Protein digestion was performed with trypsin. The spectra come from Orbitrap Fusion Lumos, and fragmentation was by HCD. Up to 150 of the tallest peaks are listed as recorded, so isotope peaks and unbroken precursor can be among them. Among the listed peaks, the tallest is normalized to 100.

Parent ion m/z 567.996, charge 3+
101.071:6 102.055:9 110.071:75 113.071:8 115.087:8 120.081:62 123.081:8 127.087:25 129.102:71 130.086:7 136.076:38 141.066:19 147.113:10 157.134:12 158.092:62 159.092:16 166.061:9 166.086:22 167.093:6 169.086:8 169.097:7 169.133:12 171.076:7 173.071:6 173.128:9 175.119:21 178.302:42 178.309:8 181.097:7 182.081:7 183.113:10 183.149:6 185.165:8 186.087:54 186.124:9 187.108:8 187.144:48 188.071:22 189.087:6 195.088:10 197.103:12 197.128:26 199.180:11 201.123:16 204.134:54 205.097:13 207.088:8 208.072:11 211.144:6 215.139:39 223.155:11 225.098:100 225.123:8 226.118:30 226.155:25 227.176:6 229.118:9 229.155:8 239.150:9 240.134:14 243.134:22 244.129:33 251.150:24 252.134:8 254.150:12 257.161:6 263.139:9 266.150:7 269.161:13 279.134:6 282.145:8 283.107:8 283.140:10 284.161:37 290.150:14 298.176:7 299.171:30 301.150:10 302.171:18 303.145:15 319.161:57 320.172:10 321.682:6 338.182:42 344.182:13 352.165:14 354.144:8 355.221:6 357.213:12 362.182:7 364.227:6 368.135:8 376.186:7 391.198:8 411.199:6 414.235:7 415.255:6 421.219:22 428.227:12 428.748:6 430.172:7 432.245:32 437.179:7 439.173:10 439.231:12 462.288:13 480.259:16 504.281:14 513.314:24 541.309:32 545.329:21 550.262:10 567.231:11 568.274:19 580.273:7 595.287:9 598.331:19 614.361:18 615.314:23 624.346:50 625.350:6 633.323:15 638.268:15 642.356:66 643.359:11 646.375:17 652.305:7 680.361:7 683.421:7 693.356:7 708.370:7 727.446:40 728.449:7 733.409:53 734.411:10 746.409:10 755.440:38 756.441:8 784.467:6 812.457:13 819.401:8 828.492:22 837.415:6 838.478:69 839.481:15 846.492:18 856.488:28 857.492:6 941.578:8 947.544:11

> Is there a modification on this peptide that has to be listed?
No reportable modification.

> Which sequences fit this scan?
VRDGITLTLSTLIDGK
Conf.: 99%

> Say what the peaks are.
y1 147.11 | y2 204.13 | y3 319.16 | y4 432.25 | y5 545.33 | y6 646.38 | y7 733.41 | y8 846.49 | y9 947.54 | b4 428.23 | b5 541.31 | b6 642.36 | b6++ 321.68 | b7 755.44 | b8 856.49 | b8++ 428.75 | y1-H2O 129.10 | y1-NH3 130.09 | y2-H2O 186.12 | y2-NH3 187.11 | y3-H2O 301.15 | y4-H2O 414.24 | b2-NH3 239.15 | b2-NH3++ 120.08 | b4-NH3 411.20 | b6-H2O 624.35 | b8-H2O 838.48 | a5 513.31 | a6 614.36 | a7 727.45 | a8 828.49 | TLS-H2O internal 284.16 | TLS internal 302.17 | LTLS internal 415.26 | b6-H2O isotope 625.35 | b6 isotope 643.36 | a7 isotope 728.45 | y7 isotope 734.41 | b7 isotope 756.44 | b8-H2O isotope 839.48 | b8 isotope 857.49

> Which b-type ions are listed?
b4, b5, b6, b7 and b8.

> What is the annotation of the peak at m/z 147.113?
Peak m/z 147.113 -> y1: the last residue (K), charge 1+.